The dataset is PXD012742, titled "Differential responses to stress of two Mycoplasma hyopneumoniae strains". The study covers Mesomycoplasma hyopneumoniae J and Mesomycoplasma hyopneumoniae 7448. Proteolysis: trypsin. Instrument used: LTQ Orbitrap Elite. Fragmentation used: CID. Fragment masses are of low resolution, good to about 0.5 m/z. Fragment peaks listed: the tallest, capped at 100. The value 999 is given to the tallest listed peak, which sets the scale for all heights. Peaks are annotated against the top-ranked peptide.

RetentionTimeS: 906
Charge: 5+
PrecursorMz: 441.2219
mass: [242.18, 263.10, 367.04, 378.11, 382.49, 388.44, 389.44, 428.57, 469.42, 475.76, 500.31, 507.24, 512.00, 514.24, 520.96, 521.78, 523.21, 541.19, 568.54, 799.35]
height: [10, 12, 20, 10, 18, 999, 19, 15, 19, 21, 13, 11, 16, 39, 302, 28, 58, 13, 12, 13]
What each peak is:
y10^3+: 388.44
y12^3+ +FD: 475.76
y13^3+ +D: 514.24
b8^2+: 520.96
Peptide: IKEEYDFDPKSDKM(ox)ALTR [highly likely, 90%]
Modified residues: oxidation on M14; Formula: C96H152N24O33S; Mass error: +2.6 ppm; Intensity explained: 83%; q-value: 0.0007; From protein: Chaperone protein DnaK (dnaK, Q4AAR4); Measured neutral mass: 2201.073 Da